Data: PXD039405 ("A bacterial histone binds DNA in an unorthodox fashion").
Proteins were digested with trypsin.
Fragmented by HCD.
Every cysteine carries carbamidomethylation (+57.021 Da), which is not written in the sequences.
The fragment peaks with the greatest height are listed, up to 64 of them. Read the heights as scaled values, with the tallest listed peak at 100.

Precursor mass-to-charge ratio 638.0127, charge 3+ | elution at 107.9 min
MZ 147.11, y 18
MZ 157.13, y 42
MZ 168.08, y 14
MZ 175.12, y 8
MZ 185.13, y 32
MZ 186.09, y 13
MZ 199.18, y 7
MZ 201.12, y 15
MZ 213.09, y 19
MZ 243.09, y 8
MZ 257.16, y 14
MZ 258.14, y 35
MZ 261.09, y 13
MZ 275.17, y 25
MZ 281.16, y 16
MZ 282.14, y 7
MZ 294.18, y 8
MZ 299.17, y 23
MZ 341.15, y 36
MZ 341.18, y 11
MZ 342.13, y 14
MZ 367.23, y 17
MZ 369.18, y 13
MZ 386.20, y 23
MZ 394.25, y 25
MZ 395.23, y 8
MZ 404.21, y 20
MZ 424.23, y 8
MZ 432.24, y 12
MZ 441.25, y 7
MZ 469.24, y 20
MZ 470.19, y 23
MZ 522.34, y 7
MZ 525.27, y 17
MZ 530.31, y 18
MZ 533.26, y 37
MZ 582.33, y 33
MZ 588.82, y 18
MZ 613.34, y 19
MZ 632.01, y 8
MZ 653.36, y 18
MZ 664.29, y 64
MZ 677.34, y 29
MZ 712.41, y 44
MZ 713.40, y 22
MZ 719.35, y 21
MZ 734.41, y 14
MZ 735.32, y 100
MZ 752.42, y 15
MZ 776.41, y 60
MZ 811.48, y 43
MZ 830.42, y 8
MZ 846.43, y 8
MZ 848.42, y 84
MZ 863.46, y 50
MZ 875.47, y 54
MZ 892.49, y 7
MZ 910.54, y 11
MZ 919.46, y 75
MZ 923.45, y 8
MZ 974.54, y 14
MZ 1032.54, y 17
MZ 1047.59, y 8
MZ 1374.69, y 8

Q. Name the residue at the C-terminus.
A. Residue: lysine (K).

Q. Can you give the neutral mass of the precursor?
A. 1911.016 Da; that is (m/z − 1.00728) times 3.

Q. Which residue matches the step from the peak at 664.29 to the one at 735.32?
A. A difference of 71.03 is observed; it matches alanine (A), residue mass 71.04.

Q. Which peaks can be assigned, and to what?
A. y1 (147.11), b2-H2O (168.08), b2 (186.09), PD internal (213.09), y2-H2O (257.16), y2-NH3 (258.14), ME internal (261.09), y2 (275.17), b3-H2O (281.16), b3-NH3 (282.14), b3 (299.17), PDQ internal (341.15), KPD internal (341.18), y3-H2O (386.20), b4-H2O (394.25), b4-NH3 (395.23), y3 (404.21), b8-NH3^2 (432.24), KPDQ internal (469.24), b5-H2O (522.34), PDQLA internal (525.27), y4 (533.26), precursor-H2O^3 (632.01), y5 (664.29), b7-H2O (734.41), y6 (735.32), b7 (752.42), y7-H2O (830.42), y7 (848.42), b8-NH3 (863.46), y16^2 (892.49), y8 (919.46), y9 (1032.54), b10-NH3 (1047.59)

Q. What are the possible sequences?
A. QGLLKPDQLALAMEEQK, near certain
Likely co-fragmented peptide: IASLSPEDQVVVM[+15.9949]QNLR, 3+, precursor 639.00. Ions: y1 (175.12), b2 (185.13), y4 (530.31), y5 (677.34), y6 (776.41), y7 (875.47), y8 (974.54)